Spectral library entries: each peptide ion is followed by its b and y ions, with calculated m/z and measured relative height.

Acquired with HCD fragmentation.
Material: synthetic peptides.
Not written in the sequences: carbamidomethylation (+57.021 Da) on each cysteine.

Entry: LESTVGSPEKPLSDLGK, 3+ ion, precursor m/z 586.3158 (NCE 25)
(204.134 1.0) = y2
(243.134 30.0) = b2
(317.218 3.0) = y3
(330.166 2.0) = b3
(365.211 1.0) = y7^2+
(530.282 1.0) = b5
(542.306 4.0) = y10^2+
(585.822 4.0) = y11^2+
(614.333 17.0) = y12^2+
(663.867 10.0) = y13^2+
(714.391 10.0) = y14^2+
(729.414 4.0) = y7
(757.907 100.0) = y15^2+
(822.428 16.0) = y16^2+
(1083.604 2.0) = y10

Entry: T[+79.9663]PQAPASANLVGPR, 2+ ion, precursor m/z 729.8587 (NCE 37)
(175.119 3.0) = y1
(329.193 6.0) = y3
(407.133 2.0) = b3
(428.262 3.0) = y4
(491.277 4.0) = y10^2+
(726.426 4.0) = y7
(813.458 8.0) = y8
(884.495 10.0) = y9
(981.548 100.0) = y10
(1052.585 63.0) = y11
(1180.643 7.0) = y12
(1277.696 3.0) = y13

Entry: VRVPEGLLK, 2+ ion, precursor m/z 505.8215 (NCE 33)
(147.113 54.0) = y1
(256.177 6.0) = b2
(260.197 30.0) = y2
(319.685 6.0) = b6^2+
(355.245 6.0) = b3
(373.281 3.0) = y3
(376.227 5.0) = b7^2+
(430.302 8.0) = y4
(581.341 13.0) = b5
(638.362 53.0) = b6
(656.398 8.0) = y6
(751.446 100.0) = b7
(755.466 8.0) = y7
(864.530 47.0) = b8

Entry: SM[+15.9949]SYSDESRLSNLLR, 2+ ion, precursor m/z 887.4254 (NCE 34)
(175.119 65.0) = y1
(235.075 14.0) = b2
(288.203 8.0) = y2
(322.107 4.0) = b3
(401.287 6.0) = y3
(436.277 4.0) = y7^2+
(479.793 50.0) = y8^2+
(515.330 6.0) = y4
(544.315 100.0) = y9^2+
(601.828 14.0) = y10^2+
(602.362 15.0) = y5
(645.344 5.0) = y11^2+
(715.446 21.0) = y6
(726.876 13.0) = y12^2+
(770.392 17.0) = y13^2+

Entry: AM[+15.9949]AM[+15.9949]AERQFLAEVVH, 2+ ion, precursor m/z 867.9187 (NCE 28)
(156.077 100.0) = y1
(219.080 1.6) = b2
(255.145 41.3) = y2
(354.214 9.5) = y3
(483.256 6.3) = y4
(534.734 6.3) = b9^2+
(554.293 4.8) = y5
(591.276 12.7) = b10^2+
(626.794 14.3) = b11^2+
(667.377 1.6) = y6
(691.316 34.9) = b12^2+
(740.850 9.5) = b13^2+
(758.882 3.2) = y13^2+
(790.384 4.8) = b14^2+
(1068.460 3.2) = b9
(1181.544 4.8) = b10
(1252.581 4.8) = b11
(1381.624 6.3) = b12
(1480.692 11.1) = b13
(1516.758 7.9) = y13
(1579.761 20.6) = b14

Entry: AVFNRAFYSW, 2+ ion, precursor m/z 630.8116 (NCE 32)
(171.113 22.0) = b2
(205.097 93.0) = y1
(292.129 99.0) = y2
(318.181 2.0) = b3
(432.224 1.0) = b4
(455.193 5.0) = y3
(472.225 3.0) = y7^2+
(588.325 21.0) = b5
(659.362 21.0) = b6
(806.431 69.0) = b7
(829.399 6.0) = y6
(943.442 26.0) = y7
(969.494 81.0) = b8
(1056.526 53.0) = b9
(1090.510 100.0) = y8
(1189.579 2.0) = y9

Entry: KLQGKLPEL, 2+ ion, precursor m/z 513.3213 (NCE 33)
(132.102 9.8) = y1
(242.186 15.9) = b2
(261.145 6.1) = y2
(334.726 2.4) = b6^2+
(358.197 100.0) = y3
(370.245 12.2) = b3
(383.253 13.4) = b7^2+
(427.266 56.1) = b4
(447.774 34.2) = b8^2+
(471.281 17.1) = y4
(555.361 19.5) = b5
(599.376 4.9) = y5
(656.398 20.7) = y6
(668.445 45.1) = b6
(765.498 1.2) = b7
(784.456 18.3) = y7
(894.541 4.9) = b8
(897.540 15.9) = y8

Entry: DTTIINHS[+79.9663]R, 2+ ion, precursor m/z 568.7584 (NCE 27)
(175.119 6.0) = y1
(217.082 13.0) = b2
(318.130 19.0) = b3
(410.197 11.0) = y6^2+
(431.214 100.0) = b4
(460.721 23.0) = y7^2+
(479.176 4.0) = y3
(544.298 8.0) = b5
(593.219 23.0) = y4
(706.303 38.0) = y5
(819.387 15.0) = y6
(920.435 12.0) = y7

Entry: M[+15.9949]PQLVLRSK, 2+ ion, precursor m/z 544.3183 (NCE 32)
(147.113 17.0) = y1
(234.145 11.0) = y2
(245.095 30.0) = b2
(301.703 2.0) = y5^2+
(358.245 3.0) = y6^2+
(373.154 34.0) = b3
(390.246 24.0) = y3
(422.274 11.0) = y7^2+
(470.801 74.0) = y8^2+
(486.238 15.0) = b4
(503.330 84.0) = y4
(602.398 83.0) = y5
(715.482 100.0) = y6
(843.541 55.0) = y7
(854.492 4.0) = b7
(940.594 30.0) = y8

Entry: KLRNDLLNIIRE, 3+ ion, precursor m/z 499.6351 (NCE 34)
(148.060 12.0) = y1
(256.669 1.0) = b4^2+
(304.162 10.0) = y2
(314.182 44.0) = b5^2+
(370.724 33.0) = b6^2+
(398.287 1.0) = b3
(417.246 42.0) = y3
(427.266 16.0) = b7^2+
(484.288 10.0) = b8^2+
(512.330 2.0) = b4
(530.330 38.0) = y4
(540.830 1.0) = b9^2+
(627.357 38.0) = b5
(628.359 15.0) = y10^2+
(644.373 100.0) = y5
(684.902 21.0) = y11^2+
(740.441 33.0) = b6
(757.457 25.0) = y6
(853.525 7.0) = b7
(870.541 5.0) = y7
(967.568 4.0) = b8